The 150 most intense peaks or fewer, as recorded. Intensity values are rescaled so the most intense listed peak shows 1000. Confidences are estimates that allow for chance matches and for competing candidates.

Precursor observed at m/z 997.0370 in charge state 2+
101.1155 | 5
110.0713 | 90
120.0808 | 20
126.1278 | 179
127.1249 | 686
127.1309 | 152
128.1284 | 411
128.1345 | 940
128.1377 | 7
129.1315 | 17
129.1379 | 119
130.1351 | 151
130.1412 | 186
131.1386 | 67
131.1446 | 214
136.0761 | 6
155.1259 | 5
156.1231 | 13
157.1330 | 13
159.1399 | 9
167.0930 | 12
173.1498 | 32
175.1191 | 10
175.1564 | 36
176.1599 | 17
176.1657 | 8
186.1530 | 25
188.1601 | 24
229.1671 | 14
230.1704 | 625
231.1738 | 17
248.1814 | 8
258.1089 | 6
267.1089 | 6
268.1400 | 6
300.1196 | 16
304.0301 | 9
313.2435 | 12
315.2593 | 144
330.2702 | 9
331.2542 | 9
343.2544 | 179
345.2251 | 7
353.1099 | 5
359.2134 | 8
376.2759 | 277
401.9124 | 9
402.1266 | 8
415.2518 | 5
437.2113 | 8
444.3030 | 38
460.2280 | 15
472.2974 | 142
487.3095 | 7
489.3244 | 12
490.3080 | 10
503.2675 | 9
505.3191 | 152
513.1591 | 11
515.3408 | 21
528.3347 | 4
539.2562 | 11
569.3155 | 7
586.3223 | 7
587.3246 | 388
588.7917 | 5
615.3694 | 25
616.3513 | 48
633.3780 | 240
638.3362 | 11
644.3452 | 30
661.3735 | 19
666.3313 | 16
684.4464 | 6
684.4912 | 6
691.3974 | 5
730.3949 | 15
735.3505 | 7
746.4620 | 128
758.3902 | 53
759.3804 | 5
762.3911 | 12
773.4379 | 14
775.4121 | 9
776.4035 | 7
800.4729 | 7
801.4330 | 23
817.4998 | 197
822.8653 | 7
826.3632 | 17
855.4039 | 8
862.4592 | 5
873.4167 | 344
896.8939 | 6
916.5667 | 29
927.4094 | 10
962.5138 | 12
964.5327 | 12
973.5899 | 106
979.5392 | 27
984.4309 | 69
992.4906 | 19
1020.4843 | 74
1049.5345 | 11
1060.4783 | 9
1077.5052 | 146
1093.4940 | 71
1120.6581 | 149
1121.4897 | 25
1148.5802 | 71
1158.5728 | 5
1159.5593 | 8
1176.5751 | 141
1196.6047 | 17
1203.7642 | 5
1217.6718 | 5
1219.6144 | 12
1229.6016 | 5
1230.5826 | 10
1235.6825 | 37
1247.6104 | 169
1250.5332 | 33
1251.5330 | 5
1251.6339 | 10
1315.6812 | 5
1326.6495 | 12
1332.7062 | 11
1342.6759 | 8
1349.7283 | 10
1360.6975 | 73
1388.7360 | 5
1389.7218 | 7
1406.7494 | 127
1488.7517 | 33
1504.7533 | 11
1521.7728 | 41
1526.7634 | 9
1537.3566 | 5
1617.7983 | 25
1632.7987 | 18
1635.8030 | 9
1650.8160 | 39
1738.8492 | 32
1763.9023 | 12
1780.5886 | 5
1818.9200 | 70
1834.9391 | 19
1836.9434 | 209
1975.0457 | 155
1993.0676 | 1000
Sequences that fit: {"[TMT6plex]-IEDGNDFGVAIQEK[TMT6plex]": 0.99}
Mods: a TMT 6/10/11-plex tag on the N-terminus and a TMT 6/10/11-plex tag on K14 | Molecular formula: C82[13C]8H143N19[15N]2O29 | Theoretical neutral mass: 1992.0570 Da | Precursor mass error: +1.2 ppm | Matched intensity: 85% | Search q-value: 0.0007 | From protein: Proteasome activator complex subunit 2 (PSME2, Q9UL46) | Location: 132-145 | Protein's organism: Homo sapiens | Measured neutral mass: 1992.059 Da
Fragment matches: 120.08: immonium F, 126.13: reporter, 127.12: reporter, 127.13: reporter, 128.13: reporter, 128.13: reporter, 128.14: reporter, 129.13: reporter, 129.14: reporter, 130.14: reporter, 130.14: reporter, 131.14: reporter, 131.14: reporter, 230.17: cleaved tag, 231.17: cleaved tag isotope, 258.11: int(QE), 315.26: a1, 343.25: b1, 376.28: y1, 402.13: int(DGND), 444.30: a2, 472.30: b2, 487.31: y2-H2O, 505.32: y2, 569.32: b3-H2O, 587.32: b3, 615.37: y3-H2O, 616.35: y3-NH3, 633.38: y3, 644.35: b4, 730.39: a5, 746.46: y4, 758.39: b5, 800.47: y5-NH3, 817.50: y5, 855.40: b6-H2O, 873.42: b6, 916.57: y6, 973.59: y7, 992.49: a7, 1020.48: b7, 1060.48: b8-NH3, 1077.51: b8, 1120.66: y8, 1148.58: a9, 1158.57: b9-H2O, 1176.58: b9, 1217.67: y9-H2O, 1219.61: a10, 1229.60: b10-H2O, 1230.58: b10-NH3, 1235.68: y9, 1247.61: b10, 1332.71: y10-NH3, 1342.68: b11-H2O, 1349.73: y10, 1360.70: b11, 1388.74: y11-H2O, 1389.72: y11-NH3, 1406.75: y11, 1488.75: b12, 1504.75: y12-NH3, 1521.77: y12, 1617.80: b13, 1632.80: y13-H2O, 1650.82: y13, 1993.07: prec

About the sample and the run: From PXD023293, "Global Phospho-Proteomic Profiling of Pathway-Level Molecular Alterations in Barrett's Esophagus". Source organism: Homo sapiens. Sample conditions: material: esophageal biopsy; multiplexed: Barrett's esophagus, paired adjacent normal and non-Barrett's control biopsies. The protease here was trypsin. Instrument = Q Exactive HF-X. These are deconvoluted peaks, so an ion of higher charge, the precursor included, can appear at its 1+ m/z.